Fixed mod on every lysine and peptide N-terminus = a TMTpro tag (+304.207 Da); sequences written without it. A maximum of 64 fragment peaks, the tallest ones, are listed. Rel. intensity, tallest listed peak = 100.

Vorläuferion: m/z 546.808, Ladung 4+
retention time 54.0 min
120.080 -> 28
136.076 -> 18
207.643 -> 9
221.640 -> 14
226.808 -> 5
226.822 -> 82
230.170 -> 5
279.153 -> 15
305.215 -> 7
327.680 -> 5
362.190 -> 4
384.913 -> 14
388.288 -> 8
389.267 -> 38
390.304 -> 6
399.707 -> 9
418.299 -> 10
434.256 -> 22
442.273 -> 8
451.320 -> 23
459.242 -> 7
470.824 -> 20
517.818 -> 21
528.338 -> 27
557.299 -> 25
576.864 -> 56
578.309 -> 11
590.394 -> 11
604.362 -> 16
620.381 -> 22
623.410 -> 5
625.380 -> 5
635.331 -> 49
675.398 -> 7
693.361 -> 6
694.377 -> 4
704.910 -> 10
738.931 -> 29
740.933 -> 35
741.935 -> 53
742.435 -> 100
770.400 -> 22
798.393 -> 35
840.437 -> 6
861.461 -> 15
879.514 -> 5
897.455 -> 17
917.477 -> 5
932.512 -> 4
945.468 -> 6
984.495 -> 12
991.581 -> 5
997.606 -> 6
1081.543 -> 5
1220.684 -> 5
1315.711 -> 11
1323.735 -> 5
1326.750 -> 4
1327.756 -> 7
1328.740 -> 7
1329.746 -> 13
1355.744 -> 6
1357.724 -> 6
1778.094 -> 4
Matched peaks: 451.320 [y1 +K], 470.824 [y3++ +GK], 528.338 [y4++ +D], 576.864 [y5++ +P], 384.913 [y5+++], 620.381 [y6++ +S], 578.309 [b3 +SGE], 635.331 [b4 +G], 798.393 [b5 +Y], 945.468 [b6 +F], 770.400 [a5], 120.080 [imm. F], 136.076 [imm. Y], 305.215 [cleaved tag]
Rank 1: SGEGYFSPDGKK
Probability: 0.99
Also possible: none close
Molecular formula: C80[13C]21H157N17[15N]6O29
Theoretical neutral mass: 2183.2044 Da
Bond coverage: 8 of 11
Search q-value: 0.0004
Source protein: Component of the Tol biopolymer transport system (Bd2053, Q6MLF8)
Residues: 64-75
Order not shown by the fragments: S1-E3, G10-K11

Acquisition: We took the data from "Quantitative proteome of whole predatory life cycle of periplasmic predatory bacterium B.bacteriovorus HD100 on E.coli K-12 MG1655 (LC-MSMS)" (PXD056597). The sample comes from Bdellovibrio bacteriovorus HD100. Experimental condition: strain: HD100 and K-12 MG1655; material: cell pellet; genotype: wild type; medium: Ca/HEPES buffer. Digest: trypsin. Tandem mass spectra were obtained on Orbitrap Fusion Lumos.